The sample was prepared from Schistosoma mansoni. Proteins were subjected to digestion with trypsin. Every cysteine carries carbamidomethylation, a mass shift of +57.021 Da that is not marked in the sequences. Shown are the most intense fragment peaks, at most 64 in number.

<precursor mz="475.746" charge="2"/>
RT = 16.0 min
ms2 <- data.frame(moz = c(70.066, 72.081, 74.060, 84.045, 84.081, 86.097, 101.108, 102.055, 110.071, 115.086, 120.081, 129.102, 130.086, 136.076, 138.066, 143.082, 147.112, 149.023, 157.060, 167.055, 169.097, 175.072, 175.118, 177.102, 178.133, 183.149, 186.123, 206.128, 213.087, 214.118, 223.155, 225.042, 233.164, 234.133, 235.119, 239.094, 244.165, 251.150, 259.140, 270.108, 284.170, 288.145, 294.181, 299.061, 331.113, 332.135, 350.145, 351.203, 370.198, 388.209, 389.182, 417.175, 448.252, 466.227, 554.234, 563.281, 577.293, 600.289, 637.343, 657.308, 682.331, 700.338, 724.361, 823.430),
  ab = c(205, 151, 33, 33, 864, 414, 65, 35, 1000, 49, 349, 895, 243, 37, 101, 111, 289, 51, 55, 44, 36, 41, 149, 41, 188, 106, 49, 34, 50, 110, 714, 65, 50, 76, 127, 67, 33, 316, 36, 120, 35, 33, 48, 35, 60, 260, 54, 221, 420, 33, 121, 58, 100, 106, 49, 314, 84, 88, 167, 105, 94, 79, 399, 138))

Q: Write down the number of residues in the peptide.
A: 8 amino acid residues.

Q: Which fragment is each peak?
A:
| m/z | ion |
|---|---|
| 147.11 | y1 +K |
| 294.18 | y2 +F |
| 351.20 | y3 +G |
| 466.23 | y4 +D |
| 563.28 | y5 +P |
| 700.34 | y6 +H |
| 251.15 | b2 +HI |
| 388.21 | b3 +H |
| 600.29 | b5 +PD |
| 657.31 | b6 +G |
| 129.10 | y1-H2O |
| 130.09 | y1-NH3 |
| 682.33 | y6-H2O |
| 370.20 | b3-H2O |
| 223.16 | a2 |
| 213.09 | int(PD) |
| 235.12 | int(HP) |
| 270.11 | int(PDG) |
| 350.15 | int(HPD) |
| 417.18 | int(PDGF) |
| 70.07 | imm(P) |
| 84.08 | imm(K-NH3) |
| 86.10 | imm(L/I) |
| 101.11 | imm(K) |
| 110.07 | imm(H) |
| 120.08 | imm(F) |

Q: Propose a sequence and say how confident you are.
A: HIHPDGFK (confident, 99%)

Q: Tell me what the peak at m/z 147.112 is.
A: mz=147.112; ion=y1; description=the last residue (K), charge 1+

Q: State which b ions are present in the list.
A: b2, b3, b5 and b6.